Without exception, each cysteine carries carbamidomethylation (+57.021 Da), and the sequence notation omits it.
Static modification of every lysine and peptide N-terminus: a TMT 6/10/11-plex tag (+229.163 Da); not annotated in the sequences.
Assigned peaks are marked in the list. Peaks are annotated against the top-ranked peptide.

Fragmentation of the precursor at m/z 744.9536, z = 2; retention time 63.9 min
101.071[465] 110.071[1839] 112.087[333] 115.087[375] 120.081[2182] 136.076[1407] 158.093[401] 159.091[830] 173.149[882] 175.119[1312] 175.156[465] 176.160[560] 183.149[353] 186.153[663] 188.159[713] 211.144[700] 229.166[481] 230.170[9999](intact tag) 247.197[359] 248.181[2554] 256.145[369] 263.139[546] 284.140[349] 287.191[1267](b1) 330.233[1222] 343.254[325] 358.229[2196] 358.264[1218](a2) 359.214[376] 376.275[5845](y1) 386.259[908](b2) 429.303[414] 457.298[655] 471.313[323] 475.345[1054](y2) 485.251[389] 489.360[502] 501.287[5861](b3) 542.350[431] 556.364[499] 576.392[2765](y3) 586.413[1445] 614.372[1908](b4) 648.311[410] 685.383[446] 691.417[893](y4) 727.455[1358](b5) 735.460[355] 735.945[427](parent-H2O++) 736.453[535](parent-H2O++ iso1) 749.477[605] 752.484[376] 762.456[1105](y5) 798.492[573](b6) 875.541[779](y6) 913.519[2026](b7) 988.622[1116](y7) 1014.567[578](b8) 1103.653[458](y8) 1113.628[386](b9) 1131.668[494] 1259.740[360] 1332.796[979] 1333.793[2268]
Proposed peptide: GVDILADTVK
P(correct): 99%
Formula: C61[13C]8H119N13[15N]2O20 | Calculated monoisotopic mass: 1487.8965 Da | Precursor error: -2.6 ppm | Share of listed intensity explained: 55% | Bonds covered: 9 of 9 | Neutral mass: 1487.893 Da

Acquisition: Digestion was done with trypsin. The mass spectrometer used was Q Exactive, with HCD as the fragmentation method.